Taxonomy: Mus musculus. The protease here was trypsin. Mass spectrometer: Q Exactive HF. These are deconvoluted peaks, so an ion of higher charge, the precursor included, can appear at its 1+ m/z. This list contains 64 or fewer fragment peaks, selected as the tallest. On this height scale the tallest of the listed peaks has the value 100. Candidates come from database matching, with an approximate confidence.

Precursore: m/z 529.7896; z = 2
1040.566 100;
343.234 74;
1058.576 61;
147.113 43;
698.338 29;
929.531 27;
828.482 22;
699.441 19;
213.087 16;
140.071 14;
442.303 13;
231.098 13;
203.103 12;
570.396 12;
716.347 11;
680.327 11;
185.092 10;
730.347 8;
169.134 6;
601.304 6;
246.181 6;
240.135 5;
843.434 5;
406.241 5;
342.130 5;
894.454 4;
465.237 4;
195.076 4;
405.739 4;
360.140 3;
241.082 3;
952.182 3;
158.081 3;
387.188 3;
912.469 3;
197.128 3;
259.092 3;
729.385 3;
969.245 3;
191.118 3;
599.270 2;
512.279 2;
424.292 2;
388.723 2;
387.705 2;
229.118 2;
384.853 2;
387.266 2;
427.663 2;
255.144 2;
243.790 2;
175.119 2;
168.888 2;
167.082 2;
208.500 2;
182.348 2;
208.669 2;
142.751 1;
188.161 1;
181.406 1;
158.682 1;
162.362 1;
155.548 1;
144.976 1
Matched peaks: 147.113 = y1 | 246.181 = y2 | 343.234 = y3 | 442.303 = y4 | 570.396 = y5 | 699.441 = y6 | 828.482 = y7 | 929.531 = y8 | 231.098 = b2 | 360.140 = b3 | 716.347 = b6 | 912.469 = b8 | 424.292 = y4-H2O | 405.739 = y7-H2O++ | 213.087 = b2-H2O | 342.130 = b3-H2O | 599.270 = b5-H2O | 698.338 = b6-H2O | 894.454 = b8-H2O | 203.103 = a2 | 1058.576 = precursor | 169.134 = int. VP-CO | 197.128 = int. VP | 241.082 = int. EE-H2O | 259.092 = int. EE | 387.188 = int. EEK
Candidate: ETEEKVPVK - very high, 99%
Modified residues: none
Bonds covered: 8 of 8
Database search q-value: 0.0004
From protein: Nucleophosmin (Npm1, Q61937)
Organism: Mus musculus
Measured neutral mass: 1057.565 Da
Residues the ladder does not order: none